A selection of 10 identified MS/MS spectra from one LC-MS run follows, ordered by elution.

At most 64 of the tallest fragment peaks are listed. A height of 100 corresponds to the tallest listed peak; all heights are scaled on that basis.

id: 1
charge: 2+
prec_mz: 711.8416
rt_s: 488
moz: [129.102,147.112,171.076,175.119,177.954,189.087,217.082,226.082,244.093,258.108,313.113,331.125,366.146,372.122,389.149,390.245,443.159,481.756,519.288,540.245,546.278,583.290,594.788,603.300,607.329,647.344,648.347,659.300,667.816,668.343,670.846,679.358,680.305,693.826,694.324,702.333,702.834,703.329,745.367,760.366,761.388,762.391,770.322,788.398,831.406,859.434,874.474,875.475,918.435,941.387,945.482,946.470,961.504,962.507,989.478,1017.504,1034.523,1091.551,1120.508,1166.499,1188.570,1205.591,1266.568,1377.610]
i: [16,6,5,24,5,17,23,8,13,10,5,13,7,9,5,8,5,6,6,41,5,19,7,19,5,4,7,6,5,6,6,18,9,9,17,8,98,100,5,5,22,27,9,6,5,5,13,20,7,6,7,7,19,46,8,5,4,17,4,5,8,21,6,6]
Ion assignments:
  175.12 y1
  189.09 a2
  217.08 b2
  313.11 b3-18
  331.13 b3
  390.25 y3
  519.29 y4
  647.34 y5
  648.35 y5 M+1
  761.39 y6
  762.39 y6 M+1
  874.47 y7
  875.48 y7 M+1
  961.50 y8
  962.51 y8 M+1
Peptide call: SENESLNQESKR isolated at M+2
Confidence in the match: firm

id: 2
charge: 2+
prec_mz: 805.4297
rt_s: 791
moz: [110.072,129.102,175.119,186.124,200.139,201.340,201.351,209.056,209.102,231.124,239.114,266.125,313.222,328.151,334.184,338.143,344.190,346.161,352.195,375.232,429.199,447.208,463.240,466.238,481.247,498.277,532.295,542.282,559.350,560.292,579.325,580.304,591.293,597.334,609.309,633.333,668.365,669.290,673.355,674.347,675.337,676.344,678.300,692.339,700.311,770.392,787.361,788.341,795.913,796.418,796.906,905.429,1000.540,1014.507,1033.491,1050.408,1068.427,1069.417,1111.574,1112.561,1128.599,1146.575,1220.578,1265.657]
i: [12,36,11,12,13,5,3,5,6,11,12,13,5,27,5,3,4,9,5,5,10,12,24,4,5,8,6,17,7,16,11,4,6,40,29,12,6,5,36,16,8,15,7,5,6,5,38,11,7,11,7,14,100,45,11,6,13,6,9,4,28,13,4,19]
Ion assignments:
  110.07 Imm-H
  175.12 y1
  344.19 b4
  463.24 b5-18
  481.25 b5
  559.35 y5
  591.29 b6-18
  609.31 b6
  633.33 y11(2+)
  795.91 precursor-18(2+)
  796.42 precursor-17(2+)
  1000.54 y9
  1111.57 y10-17
  1128.60 y10
  1265.66 y11
Peptide call: ASGKHQPSQEGLTLR isolated at M+1
Confidence in the match: good

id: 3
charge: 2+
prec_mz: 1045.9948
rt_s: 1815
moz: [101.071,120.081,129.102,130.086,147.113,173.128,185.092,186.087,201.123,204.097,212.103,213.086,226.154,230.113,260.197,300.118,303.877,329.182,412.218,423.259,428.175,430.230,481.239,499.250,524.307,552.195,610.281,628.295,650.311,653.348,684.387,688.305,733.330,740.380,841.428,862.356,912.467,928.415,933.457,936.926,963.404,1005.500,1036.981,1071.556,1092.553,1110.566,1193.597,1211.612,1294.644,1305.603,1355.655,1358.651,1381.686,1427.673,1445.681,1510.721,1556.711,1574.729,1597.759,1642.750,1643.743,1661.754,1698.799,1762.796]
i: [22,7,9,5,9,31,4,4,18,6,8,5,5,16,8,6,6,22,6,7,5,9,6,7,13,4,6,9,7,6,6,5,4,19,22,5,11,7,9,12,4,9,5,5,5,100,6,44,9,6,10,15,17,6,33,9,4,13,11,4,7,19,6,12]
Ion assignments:
  101.07 Imm-Q
  129.10 y1-18
  130.09 y1-17
  147.11 y1
  173.13 a2
  201.12 b2
  212.10 internal QT-18
  230.11 internal QT
  260.20 y2
  329.18 b3
  412.22 b4-18
  423.26 y3
  430.23 b4
  499.25 b5-18
  524.31 y4
  628.30 b6-18
  653.35 y5
  733.33 b7
  740.38 y6
  841.43 y7
  862.36 b8-18
  912.47 y8
  936.93 y17-18(2+)
  963.40 b9-18
  1036.98 precursor-18(2+)
  1092.55 y10-18
  1110.57 y10
  1193.60 y11-18
  1211.61 y11
  1294.64 y12-64
  1358.65 y12
  1381.69 y13-64
  1427.67 y13-18
  1445.68 y13
  1510.72 y14-64
  1556.71 y14-18
  1574.73 y14
  1597.76 y15-64
  1643.74 y15-18
  1661.75 y15
  1698.80 y16-64
  1762.80 y16
Peptide call: TVQTSESM[Oxidation]TPTATSETYLK
Confidence in the match: firm

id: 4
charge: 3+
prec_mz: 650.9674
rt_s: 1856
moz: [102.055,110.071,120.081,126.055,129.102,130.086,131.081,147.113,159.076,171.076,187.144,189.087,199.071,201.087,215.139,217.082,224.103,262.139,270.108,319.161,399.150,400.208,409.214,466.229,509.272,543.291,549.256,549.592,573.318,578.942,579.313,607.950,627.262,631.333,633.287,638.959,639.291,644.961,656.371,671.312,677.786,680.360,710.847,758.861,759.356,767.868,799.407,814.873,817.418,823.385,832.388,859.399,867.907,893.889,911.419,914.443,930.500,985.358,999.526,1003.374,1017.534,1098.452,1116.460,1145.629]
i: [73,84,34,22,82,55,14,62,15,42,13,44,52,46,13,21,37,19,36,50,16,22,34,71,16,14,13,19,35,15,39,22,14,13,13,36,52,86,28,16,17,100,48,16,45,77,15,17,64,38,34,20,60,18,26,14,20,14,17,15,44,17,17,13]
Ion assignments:
  102.06 a1
  110.07 Imm-H
  120.08 Imm-F
  129.10 y1-18
  130.09 y1-17
  131.08 internal SA-28
  147.11 y1
  159.08 internal SA
  187.14 internal TL-28
  189.09 a2
  199.07 b2-18
  201.09 internal AE
  215.14 internal TL
  217.08 b2
  262.14 y2
  270.11 b3-18
  319.16 y3
  399.15 b4-18
  400.21 y7-18(2+)
  409.21 y7(2+)
  466.23 y4
  509.27 y9(2+)
  573.32 y10(2+)
  578.94 y15(3+)
  579.31 y5
  607.95 y16(3+)
  627.26 b11-18(2+)
  644.96 precursor-18(3+)
  677.79 b12-18(2+)
  680.36 y6
  710.85 y12(2+)
  758.86 y13-18(2+)
  759.36 y13-17(2+)
  767.87 y13(2+)
  799.41 y7-18
  817.42 y7
  823.39 y14-18(2+)
  832.39 y14(2+)
  859.40 y15-17(2+)
  867.91 y15(2+)
  893.89 b16-18(2+)
  911.42 y16(2+)
  930.50 y8
  999.53 y9-18
  1003.37 b9-18
  1017.53 y9
  1116.46 b10-18
  1145.63 y10
Peptide call: ESAENC[Carbamidomethyl]DKSLHTLFGDK
Confidence in the match: firm

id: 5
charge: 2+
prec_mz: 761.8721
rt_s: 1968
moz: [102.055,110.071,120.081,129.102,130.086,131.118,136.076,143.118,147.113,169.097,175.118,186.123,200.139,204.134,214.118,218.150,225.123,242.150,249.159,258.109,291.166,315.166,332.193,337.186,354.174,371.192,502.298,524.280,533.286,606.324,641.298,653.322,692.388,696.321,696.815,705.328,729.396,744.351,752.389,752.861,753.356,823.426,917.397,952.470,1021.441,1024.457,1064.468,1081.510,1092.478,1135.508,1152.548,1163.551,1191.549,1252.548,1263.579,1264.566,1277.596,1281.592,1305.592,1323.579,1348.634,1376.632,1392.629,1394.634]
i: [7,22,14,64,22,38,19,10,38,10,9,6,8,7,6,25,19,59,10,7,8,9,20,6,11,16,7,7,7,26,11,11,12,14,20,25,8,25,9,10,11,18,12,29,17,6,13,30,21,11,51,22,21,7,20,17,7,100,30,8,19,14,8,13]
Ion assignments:
  102.06 Imm-E
  129.10 y1-18
  130.09 y1-17
  147.11 y1
  186.12 internal VN-28
  200.14 y2-18
  214.12 internal VN
  218.15 y2
  225.12 b2-17
  242.15 b2
  258.11 internal QE
  315.17 y3-17
  332.19 y3
  371.19 b3
  502.30 y5
  641.30 y12(2+)
  653.32 y6
  696.32 y13-18(2+)
  696.82 y13-17(2+)
  705.33 y13(2+)
  752.39 y7
  752.86 precursor-18(2+)
  753.36 precursor-17(2+)
  823.43 y8
  952.47 y9
  1021.44 b9
  1081.51 y10
  1092.48 b10
  1152.55 y11
  1163.55 a11
  1191.55 b11
  1263.58 y12-18
  1264.57 y12-17
  1277.60 a12
  1281.59 y12
  1305.59 b12
  1348.63 a13
  1376.63 b13
  1392.63 y13-17
Peptide call: LQEAEEAVEAVNAK and a sodium ion in place of a proton (+21.982 Da), position not fixed by the fragments
Confidence in the match: good

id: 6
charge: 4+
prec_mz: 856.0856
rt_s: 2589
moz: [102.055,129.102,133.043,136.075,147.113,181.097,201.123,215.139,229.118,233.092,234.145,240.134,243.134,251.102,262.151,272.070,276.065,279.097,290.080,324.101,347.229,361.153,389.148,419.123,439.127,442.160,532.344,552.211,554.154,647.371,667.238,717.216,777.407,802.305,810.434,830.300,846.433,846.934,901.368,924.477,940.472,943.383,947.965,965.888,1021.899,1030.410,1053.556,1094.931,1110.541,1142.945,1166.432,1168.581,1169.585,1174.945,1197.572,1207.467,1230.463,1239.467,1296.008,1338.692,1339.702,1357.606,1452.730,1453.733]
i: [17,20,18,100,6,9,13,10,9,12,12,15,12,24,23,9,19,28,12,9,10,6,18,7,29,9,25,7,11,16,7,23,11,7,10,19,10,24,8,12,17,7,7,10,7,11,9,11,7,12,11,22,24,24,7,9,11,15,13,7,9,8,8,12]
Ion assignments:
  102.06 Imm-E
  129.10 y1-18
  133.04 Imm-C(cam)
  136.08 Imm-Y
  147.11 y1
  201.12 internal IS
  215.14 internal LE-28
  229.12 internal DI
  234.15 y2
  243.13 internal LE
  251.10 a2
  272.07 internal EC[Carbamidomethyl]-18
  276.07 internal C[Carbamidomethyl]D
  279.10 b2
  290.08 internal EC[Carbamidomethyl]
  324.10 internal YC[Carbamidomethyl]
  347.23 y3
  389.15 internal C[Carbamidomethyl]DI
  419.12 internal EC[Carbamidomethyl]E
  439.13 internal DYC[Carbamidomethyl]
  442.16 b3
  532.34 y5
  552.21 internal YC[Carbamidomethyl]DI
  554.15 internal DYC[Carbamidomethyl]D
  647.37 y6
  717.22 b5
  802.31 a6
  810.43 y7
  830.30 b6
  901.37 y15(2+)
  924.48 y8
  943.38 b7
  965.89 y16(2+)
  1021.90 y17-17(2+)
  1030.41 y17(2+)
  1094.93 y18(2+)
  1110.54 y10
  1142.95 y19-64(2+)
  1166.43 y19-17(2+)
  1174.95 y19(2+)
  1197.57 y11
  1207.47 y20-64(2+)
  1230.46 y20-18(2+)
  1239.47 y20(2+)
  1296.01 y21(2+)
  1357.61 y12
Peptide call: YDYC[Carbamidomethyl]DILEC[Carbamidomethyl]EEEC[Carbamidomethyl]M[Oxidation]HC[Carbamidomethyl]SGENYDGKISK isolated at M+1
Confidence in the match: firm

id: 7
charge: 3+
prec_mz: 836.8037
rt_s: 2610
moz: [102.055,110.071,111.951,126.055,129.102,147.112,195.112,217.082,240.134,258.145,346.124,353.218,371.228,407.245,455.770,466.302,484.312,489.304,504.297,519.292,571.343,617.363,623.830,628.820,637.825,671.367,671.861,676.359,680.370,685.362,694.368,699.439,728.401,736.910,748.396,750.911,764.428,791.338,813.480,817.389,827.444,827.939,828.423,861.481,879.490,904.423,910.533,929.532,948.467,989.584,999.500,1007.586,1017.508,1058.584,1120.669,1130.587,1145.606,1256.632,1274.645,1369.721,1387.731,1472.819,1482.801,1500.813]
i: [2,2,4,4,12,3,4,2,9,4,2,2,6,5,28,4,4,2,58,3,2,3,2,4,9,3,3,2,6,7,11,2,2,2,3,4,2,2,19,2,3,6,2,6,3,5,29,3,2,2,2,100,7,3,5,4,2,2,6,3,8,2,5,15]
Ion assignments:
  102.06 a1
  129.10 y1-18
  147.11 y1
  195.11 internal PP
  217.08 internal SE
  240.13 b2-18
  258.15 b2
  346.12 internal SEE
  353.22 b3-18
  371.23 b3
  407.25 y7(2+)
  455.77 y8(2+)
  466.30 b4-18
  484.31 b4
  489.30 y4
  504.30 y9(2+)
  519.29 internal PPPVQ
  571.34 b5
  617.36 y5
  628.82 b11-18(2+)
  637.83 b11(2+)
  685.36 b12-18(2+)
  694.37 b12(2+)
  699.44 b6
  750.91 b13(2+)
  813.48 y7
  910.53 y8
  929.53 b8
  989.58 y9-18
  1007.59 y9
  1120.67 y10
  1145.61 b10
  1256.63 b11-18
  1274.65 b11
  1369.72 b12-18
  1387.73 b12
  1472.82 a13
  1482.80 b13-18
  1500.81 b13
Peptide call: EKLLSKETSEELLPPPVQTQIK isolated at M+1
Confidence in the match: firm

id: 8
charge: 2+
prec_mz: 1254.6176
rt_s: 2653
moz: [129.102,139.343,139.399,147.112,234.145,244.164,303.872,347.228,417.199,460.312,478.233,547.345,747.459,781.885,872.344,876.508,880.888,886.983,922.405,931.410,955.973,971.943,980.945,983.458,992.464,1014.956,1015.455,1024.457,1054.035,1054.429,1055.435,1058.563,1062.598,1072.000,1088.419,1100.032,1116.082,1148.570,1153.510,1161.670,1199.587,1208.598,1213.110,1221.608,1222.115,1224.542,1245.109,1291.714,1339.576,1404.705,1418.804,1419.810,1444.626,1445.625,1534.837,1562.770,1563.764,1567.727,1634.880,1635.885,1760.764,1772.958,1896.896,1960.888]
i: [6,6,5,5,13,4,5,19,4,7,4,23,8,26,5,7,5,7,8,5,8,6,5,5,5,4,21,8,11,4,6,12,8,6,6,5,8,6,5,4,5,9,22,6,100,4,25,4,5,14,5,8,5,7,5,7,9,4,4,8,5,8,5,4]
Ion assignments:
  129.10 y1-18
  147.11 y1
  234.15 y2
  347.23 y3
  417.20 internal SVET
  460.31 y4
  547.35 y5
  747.46 y7
  872.34 b7
  876.51 y8
  922.41 b16-17(2+)
  1014.96 b18-18(2+)
  1015.46 b18-17(2+)
  1062.60 y10
  1088.42 b9
  1161.67 y11
  1221.61 precursor-64(2+)
  1222.12 precursor-64(2+) M+1
  1245.11 precursor-17(2+)
  1418.80 y13
  1419.81 y13 M+1
  1444.63 b12
  1445.63 b12 M+1
  1634.88 y15
  1635.89 y15 M+1
Peptide call: M[Oxidation]EDTLEHTDKEVSVETVSILSK isolated at M+2
Confidence in the match: firm

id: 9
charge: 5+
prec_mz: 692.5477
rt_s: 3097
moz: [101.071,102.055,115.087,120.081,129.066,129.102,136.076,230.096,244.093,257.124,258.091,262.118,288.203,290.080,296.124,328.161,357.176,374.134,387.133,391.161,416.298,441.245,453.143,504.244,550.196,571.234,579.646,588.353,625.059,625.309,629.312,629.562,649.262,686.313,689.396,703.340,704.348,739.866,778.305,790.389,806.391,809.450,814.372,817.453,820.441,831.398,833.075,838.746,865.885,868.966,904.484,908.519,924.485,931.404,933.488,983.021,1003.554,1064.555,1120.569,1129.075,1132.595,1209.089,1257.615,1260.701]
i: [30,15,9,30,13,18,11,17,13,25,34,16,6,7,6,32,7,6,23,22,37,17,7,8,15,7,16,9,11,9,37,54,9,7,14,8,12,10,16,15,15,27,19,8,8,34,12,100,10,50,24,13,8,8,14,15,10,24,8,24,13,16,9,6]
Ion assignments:
  101.07 a2
  102.06 Imm-E
  120.08 Imm-F
  129.07 b2
  129.10 y1-18
  136.08 Imm-Y
  230.10 internal PC[Carbamidomethyl]-28
  244.09 internal NE
  257.12 b3
  258.09 internal PC[Carbamidomethyl]
  262.12 internal FN
  290.08 internal C[Carbamidomethyl]E
  328.16 b4
  357.18 internal NEL
  387.13 internal PC[Carbamidomethyl]E
  391.16 internal FNE
  416.30 y3
  441.25 b5
  453.14 internal C[Carbamidomethyl]EY
  504.24 internal IFNE
  550.20 internal PC[Carbamidomethyl]EY
  579.65 y15(3+)
  649.26 internal PC[Carbamidomethyl]EYV
  689.40 y6
  778.31 internal PC[Carbamidomethyl]EYVE
  806.39 y20(3+)
  814.37 b8-17
  817.45 y7
  820.44 y14(2+)
  831.40 b8
  838.75 y21(3+)
  868.97 y15(2+)
  904.48 y8
  924.49 y16-18(2+)
  933.49 y16(2+)
  983.02 y17(2+)
  1003.55 y9
  1064.56 y18(2+)
  1120.57 y19-17(2+)
  1129.08 y19(2+)
  1132.60 y10
  1209.09 y20(2+)
  1257.62 y21(2+)
  1260.70 y11
Peptide call: GAQAIFNELPC[Carbamidomethyl]EYVEPHELKEVSQTGDLRK isolated at M+1
Confidence in the match: firm

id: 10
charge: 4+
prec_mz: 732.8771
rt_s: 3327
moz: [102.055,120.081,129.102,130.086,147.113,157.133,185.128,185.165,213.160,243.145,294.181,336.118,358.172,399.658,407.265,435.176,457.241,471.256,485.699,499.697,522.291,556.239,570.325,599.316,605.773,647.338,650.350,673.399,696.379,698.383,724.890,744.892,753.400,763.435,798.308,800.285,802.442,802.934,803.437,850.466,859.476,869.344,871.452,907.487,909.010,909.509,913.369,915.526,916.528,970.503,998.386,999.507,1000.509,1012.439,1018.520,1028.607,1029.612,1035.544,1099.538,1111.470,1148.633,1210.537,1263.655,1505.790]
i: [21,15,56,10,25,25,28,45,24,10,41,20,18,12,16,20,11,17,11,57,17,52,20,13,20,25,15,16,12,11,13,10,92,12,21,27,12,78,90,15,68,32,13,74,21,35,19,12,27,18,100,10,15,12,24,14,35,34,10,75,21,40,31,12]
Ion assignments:
  102.06 Imm-E
  120.08 Imm-F
  129.10 y1-18
  130.09 y1-17
  147.11 y1
  185.17 internal LV-28
  213.16 internal LV
  243.15 internal GGK
  294.18 y2
  358.17 internal GGKD
  399.66 b7(2+)
  407.27 y3
  435.18 b8(2+)
  499.70 b9(2+)
  522.29 y4
  556.24 b10(2+)
  605.77 b11(2+)
  650.35 y5
  696.38 y12(2+)
  724.89 y13(2+)
  744.89 y14-17(2+)
  753.40 y14(2+)
  763.44 y6
  798.31 b7
  802.93 y15(2+)
  803.44 y15(2+) M+1
  850.47 y7
  859.48 y16(2+)
  869.34 b8
  907.49 y8
  909.01 y17(2+)
  909.51 y17(2+) M+1
  998.39 b9
  1018.52 y9-17
  1035.54 y9
  1111.47 b10
  1148.63 y10
  1210.54 b11
  1263.66 y11
  1505.79 y14
Peptide call: TPHAEDM[Oxidation]AELVIVGGKDIQGSLQDIFK isolated at M+1
Confidence in the match: good

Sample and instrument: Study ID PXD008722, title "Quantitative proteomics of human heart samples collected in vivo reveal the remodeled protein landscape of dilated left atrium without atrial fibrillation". The sample analysed here came from Homo sapiens. Recorded for this sample: material: right atrium biopsy; clinical group: mitral valve regurgitation; fraction: 2. The digest was prepared with trypsin. Run on Q Exactive, fragmented with HCD.